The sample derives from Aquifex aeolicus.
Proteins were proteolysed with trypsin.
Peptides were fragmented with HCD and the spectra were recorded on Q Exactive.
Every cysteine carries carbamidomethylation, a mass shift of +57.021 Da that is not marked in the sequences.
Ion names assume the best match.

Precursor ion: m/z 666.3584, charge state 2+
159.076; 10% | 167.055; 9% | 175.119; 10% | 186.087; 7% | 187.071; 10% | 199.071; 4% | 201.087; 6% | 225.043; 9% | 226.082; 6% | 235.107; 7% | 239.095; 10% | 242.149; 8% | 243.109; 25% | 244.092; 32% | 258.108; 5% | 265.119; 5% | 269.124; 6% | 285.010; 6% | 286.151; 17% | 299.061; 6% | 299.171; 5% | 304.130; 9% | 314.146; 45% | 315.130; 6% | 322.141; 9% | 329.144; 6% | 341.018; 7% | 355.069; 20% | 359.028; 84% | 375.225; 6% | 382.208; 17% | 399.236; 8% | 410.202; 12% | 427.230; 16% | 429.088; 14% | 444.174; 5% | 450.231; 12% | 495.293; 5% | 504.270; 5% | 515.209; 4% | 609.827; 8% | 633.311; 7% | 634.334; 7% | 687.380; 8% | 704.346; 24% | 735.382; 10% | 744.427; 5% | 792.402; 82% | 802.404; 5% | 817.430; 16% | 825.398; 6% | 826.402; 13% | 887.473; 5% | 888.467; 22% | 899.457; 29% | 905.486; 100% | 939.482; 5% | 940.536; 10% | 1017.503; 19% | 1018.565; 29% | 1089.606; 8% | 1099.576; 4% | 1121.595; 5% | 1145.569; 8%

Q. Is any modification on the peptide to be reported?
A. Negative.

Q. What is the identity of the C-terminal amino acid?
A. Arginine, R.

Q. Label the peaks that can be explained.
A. 175.119 y1 | 634.334 y6 | 735.382 y7 | 792.402 y8 | 905.486 y9 | 1018.565 y10 | 1089.606 y11 | 243.109 b3 | 314.146 b4 | 427.230 b5 | 399.236 y4-NH3 | 887.473 y9-H2O | 888.467 y9-NH3 | 226.082 b3-NH3 | 410.202 b5-NH3 | 286.151 a4 | 159.076 int GT | 186.087 int AN | 242.149 int AVA | 299.171 int NAI

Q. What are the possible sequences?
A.
1. GANAILGTSMAVAR: 99%

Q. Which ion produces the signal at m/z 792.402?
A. m/z 792.402 is assigned as y8, that is, the last 8 residues (GTSMAVAR), charge 1+.

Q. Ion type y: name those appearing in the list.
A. y1, y6, y7, y8, y9, y10 and y11.

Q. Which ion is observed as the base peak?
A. At m/z 905.486 the ion is y9, which denotes the last 9 residues (LGTSMAVAR), charge 1+.